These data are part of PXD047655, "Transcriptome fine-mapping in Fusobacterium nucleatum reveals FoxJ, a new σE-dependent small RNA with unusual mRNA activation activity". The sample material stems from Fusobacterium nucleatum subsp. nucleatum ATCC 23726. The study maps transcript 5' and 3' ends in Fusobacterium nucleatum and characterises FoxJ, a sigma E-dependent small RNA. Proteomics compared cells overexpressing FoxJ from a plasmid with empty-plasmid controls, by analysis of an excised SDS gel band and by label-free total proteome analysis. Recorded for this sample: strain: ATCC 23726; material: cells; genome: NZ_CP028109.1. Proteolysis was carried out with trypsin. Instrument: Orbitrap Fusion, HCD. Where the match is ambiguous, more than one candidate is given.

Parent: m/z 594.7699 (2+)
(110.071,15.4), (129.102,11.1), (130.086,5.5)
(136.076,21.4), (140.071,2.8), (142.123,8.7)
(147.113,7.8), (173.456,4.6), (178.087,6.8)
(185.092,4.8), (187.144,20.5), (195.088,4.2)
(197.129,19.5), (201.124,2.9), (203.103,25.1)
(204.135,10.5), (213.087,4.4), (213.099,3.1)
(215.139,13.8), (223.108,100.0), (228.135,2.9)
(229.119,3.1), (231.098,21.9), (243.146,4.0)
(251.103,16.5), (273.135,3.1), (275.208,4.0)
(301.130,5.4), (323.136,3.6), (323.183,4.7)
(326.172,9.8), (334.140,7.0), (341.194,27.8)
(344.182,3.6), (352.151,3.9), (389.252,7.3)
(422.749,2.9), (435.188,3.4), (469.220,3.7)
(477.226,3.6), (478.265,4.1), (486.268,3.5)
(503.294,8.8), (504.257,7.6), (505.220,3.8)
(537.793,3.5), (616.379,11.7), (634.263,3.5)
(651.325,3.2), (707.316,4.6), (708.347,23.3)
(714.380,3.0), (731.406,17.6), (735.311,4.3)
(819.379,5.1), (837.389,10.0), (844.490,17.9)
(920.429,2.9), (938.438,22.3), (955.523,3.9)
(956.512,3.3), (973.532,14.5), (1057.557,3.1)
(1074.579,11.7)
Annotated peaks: 147.11 y1 +K; 204.14 y2 +G; 341.19 y3 +H; 504.26 y4 +Y; 651.33 y5 +F; 708.35 y6 +G; 837.39 y7 +E; 938.44 y8 +T; 251.10 b2 +SY; 352.15 b3 +T; 129.10 y1-18; 130.09 y1-17; 323.18 y3-18; 819.38 y7-18; 920.43 y8-18; 334.14 b3-18; 223.11 a2; 195.09 internal HG; 203.10 internal TE-28; 213.09 internal TE-18; 231.10 internal TE; 273.14 internal YH-28; 301.13 internal YH; 435.19 internal TEGF; 505.22 internal GFYH; 110.07 immonium H; 136.08 immonium Y
Top hit: SYTEGFYHGK [99%]
Modifications: none
Elemental formula: C55H73N13O17
Monoisotopic mass: 1187.5247 Da
Error: +0.4 ppm
Matched intensity: 60%
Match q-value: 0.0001
Protein: Peptidase, U32 family (yegQ, D5RCV1)
Location: 297-306
Observed mass: 1187.525 Da
Further peaks fit a co-eluting peptide: ITELDLNNKK/2 at m/z 594.34, with 215.14 b2; 275.21 y2; 344.18 b3; 389.25 y3; 503.29 y4; 616.38 y5; 731.41 y6; 844.49 y7; 973.53 y8; 1074.58 y9